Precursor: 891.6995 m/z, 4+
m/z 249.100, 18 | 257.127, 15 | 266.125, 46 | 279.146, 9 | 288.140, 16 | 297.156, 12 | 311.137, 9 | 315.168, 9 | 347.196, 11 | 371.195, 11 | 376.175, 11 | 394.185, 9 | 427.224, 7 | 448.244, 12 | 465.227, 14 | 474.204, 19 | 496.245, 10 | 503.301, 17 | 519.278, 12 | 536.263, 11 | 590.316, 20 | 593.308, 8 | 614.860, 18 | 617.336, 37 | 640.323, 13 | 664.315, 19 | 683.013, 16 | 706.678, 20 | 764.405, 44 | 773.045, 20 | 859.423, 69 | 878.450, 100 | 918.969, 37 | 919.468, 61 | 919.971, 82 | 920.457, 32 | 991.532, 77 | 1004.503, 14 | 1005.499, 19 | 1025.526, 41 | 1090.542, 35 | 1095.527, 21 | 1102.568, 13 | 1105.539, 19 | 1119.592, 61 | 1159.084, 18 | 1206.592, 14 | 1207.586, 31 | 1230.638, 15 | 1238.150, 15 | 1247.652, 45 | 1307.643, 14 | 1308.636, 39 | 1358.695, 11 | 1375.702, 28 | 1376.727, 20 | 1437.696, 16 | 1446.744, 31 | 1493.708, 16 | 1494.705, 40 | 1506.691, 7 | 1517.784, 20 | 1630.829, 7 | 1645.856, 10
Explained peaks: y4+ at 503.301, y5+ at 617.336, y6+ at 764.405, y7+ at 878.450, y8+ at 991.532, y9+ at 1119.592, y10+ at 1247.652, y11+ at 1375.702, y12+ at 1446.744, y13+ at 1517.784, y14+ at 1645.856, y17++ at 1005.499, b2+ at 266.125, b3+ at 394.185, b4+ at 465.227, b5+ at 536.263, b6+ at 664.315, b9++ at 496.245, b10+ at 1090.542, b17+++ at 640.323, b18+++ at 683.013, b19+++ at 706.678, b21++ at 1159.084, b21+++ at 773.045, y9-NH3+ at 1102.568, y10-NH3+ at 1230.638, y11-NH3+ at 1358.695, b2-NH3+ at 249.100, b3-H2O+ at 376.175, internal-QQ at 257.127
What it could be:
#1 HQQAAQQQAVHQQAVHQQAAQQQLNFNTNLR, probability 0.99
Formula: C149H235N55O48
Precursor error: +1.4 ppm
Intensity explained: 51%
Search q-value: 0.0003
Measured neutral mass: 3562.769 Da

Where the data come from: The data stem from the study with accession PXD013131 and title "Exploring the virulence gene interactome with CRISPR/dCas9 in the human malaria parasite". Sample source (organism): Plasmodium falciparum 3D7. The study identifies proteins associated with var virulence gene regulatory elements in Plasmodium falciparum by targeting a tagged, catalytically inactive Cas9 to var promoters or introns, cross-linking, and immunoprecipitating chromatin for label-free proteomics. A non-targeted dCas9 strain served as background control, with replicate immunoprecipitations per strain. Experimental condition: strain: 3D7. Enzyme: trypsin. Fragment spectra were generated by HCD and measured on Q Exactive HF-X.